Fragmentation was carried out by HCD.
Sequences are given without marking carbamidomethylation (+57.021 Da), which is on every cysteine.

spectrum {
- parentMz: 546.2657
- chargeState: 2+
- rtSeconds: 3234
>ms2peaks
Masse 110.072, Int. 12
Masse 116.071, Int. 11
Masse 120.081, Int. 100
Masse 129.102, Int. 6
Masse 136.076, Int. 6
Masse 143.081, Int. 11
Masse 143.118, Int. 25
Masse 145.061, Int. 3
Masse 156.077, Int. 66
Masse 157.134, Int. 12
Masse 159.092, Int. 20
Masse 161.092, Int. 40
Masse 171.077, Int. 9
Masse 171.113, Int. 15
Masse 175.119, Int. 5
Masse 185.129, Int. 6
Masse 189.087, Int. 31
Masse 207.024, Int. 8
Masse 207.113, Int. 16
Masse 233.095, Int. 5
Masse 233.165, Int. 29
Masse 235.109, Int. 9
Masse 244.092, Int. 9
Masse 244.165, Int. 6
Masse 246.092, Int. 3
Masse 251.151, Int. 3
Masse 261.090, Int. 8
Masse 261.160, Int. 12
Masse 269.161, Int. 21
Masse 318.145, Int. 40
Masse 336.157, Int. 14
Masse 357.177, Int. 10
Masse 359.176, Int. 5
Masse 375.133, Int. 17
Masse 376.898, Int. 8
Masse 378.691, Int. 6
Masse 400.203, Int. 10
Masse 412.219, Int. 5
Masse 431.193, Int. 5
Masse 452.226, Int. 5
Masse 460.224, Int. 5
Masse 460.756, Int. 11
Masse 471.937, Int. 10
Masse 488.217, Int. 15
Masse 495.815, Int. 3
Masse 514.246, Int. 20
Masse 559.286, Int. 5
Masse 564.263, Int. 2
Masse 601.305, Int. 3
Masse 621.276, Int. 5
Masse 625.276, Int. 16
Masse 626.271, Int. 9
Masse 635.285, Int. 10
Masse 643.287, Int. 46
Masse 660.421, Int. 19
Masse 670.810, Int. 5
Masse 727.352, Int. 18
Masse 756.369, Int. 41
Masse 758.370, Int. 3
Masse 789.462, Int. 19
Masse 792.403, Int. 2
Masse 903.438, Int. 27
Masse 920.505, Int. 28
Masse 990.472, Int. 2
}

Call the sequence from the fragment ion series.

Precursor: m/z 546.2657; charge: 2+; neutral mass: 1090.517 Da.

y ions: C-terminus first, starting mass water plus a proton (19.018):
y1 156.077: +137.059 = H
y2 269.161: +113.084 = L/I
y3 400.203: +131.042 = M
y4 514.246: +114.043 = N
y5 643.287: +129.041 = E
y6 756.369: +113.082 = L/I
y7 903.438: +147.069 = F
y8 990.472: +87.034 = S
Subtracting the last y ion from MH+: 101.05 = T

Reading the b ions from the N-terminus, with a proton (1.007) as the start:
b2 189.087: +188.080 = perhaps G + M, or S + T (order unknown)
b3 336.157: +147.070 = F

The matching sequence is TSFLENMIH, which has a calculated mass of 1090.512 Da. Note that the steps do not separate L from I.

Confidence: secure, 99%
Explained peaks:
Imm-H	110.07
Imm-F	120.08
y1	156.08
a2	161.09
b2-H2O	171.08
b2	189.09
SF-CO internal	207.11
FL-CO internal	233.17
SF internal	235.11
EN internal	244.09
NM internal	246.09
y2-H2O	251.15
FL internal	261.16
y2	269.16
b3-H2O	318.15
b3	336.16
LEN internal	357.18
NMI internal	359.18
ENM internal	375.13
y6 2+	378.69
y3	400.20
y7 2+	452.23
LENM internal	488.22
y4	514.25
y5-H2O	625.28
y5	643.29
y6	756.37
y7	903.44
y8	990.47